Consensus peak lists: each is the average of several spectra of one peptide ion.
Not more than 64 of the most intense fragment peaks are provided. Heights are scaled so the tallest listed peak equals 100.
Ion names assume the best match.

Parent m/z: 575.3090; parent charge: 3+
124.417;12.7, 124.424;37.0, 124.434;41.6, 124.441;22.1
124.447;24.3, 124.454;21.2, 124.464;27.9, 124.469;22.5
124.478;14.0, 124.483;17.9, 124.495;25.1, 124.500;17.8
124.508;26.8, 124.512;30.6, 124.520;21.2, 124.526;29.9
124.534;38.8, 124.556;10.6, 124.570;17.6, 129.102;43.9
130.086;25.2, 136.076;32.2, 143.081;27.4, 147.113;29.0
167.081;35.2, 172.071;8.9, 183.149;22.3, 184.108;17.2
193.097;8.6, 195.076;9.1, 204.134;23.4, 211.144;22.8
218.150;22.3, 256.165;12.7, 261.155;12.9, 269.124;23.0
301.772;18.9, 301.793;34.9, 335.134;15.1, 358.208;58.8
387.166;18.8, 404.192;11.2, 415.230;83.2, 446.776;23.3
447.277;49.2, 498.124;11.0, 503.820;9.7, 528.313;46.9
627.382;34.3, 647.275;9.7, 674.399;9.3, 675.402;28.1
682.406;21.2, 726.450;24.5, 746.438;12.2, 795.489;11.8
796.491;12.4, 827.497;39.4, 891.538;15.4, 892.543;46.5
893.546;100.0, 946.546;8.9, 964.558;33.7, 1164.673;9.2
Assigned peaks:
y1: 147.11
y2: 204.13
y3: 261.16
y4: 358.21
y5: 415.23
y6: 528.31
y7: 627.38
y8: 726.45
y9: 827.50
y10: 964.56
y12: 1164.67
b3: 269.12
b6: 647.28
y1-H2O: 129.10
y1-NH3: 130.09
y10-H2O: 946.55
b2-NH3: 195.08
a2: 184.11
int(NGY): 335.13
Y immonium: 136.08
Suggested sequence: PNGYQSIHTVVLGPGGK
Probability correct: 99%
Mods: none
Formula: C77H122N22O23
Calculated mass: 1722.9053 Da
Bonds covered: 13 of 16
From protein: GTP pyrophosphokinase (relA, P0AG20)
Location: 316-332
Order not shown by the fragments: P1-G3, Y4-Q5

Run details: The sample originates from Escherichia coli. Dissociation method: HCD.